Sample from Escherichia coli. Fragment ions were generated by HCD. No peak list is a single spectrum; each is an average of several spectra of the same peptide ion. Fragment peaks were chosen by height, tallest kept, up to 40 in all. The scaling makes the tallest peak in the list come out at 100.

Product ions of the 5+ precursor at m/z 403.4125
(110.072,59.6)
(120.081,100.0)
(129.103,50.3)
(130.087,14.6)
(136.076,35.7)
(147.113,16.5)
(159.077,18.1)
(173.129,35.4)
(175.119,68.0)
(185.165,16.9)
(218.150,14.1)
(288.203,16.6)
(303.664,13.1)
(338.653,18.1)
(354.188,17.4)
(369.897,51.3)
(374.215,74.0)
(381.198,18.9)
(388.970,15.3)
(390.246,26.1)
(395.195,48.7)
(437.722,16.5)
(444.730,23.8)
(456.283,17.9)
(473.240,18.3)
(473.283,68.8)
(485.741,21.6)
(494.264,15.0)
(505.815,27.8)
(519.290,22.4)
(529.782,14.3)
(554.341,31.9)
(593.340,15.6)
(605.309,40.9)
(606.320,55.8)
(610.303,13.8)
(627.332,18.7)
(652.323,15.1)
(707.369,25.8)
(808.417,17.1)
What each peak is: 175.12 [y1 +R], 390.25 [y3 +SK], 519.29 [y4 +E], 606.32 [y5 +S], 303.66 [y5²⁺], 707.37 [y6 +T], 354.19 [y6²⁺], 808.42 [y7 +T], 610.30 [y17³⁺], 652.32 [b7], 395.20 [b8²⁺ +H], 444.73 [b9²⁺ +V], 494.26 [b10²⁺ +V], 529.78 [b11²⁺ +A], 110.07 [immonium H], 120.08 [immonium F]
Sequences that fit: {"LAHAMGAHVVAFTTSESKR": "99%"}
Mods: none
Elemental formula: C87H141N27O26S
Monoisotopic mass: 2012.0262 Da
Bonds covered: 12 of 18
Residues whose order the peaks leave open: L1-A2, H3-A7, S17-K18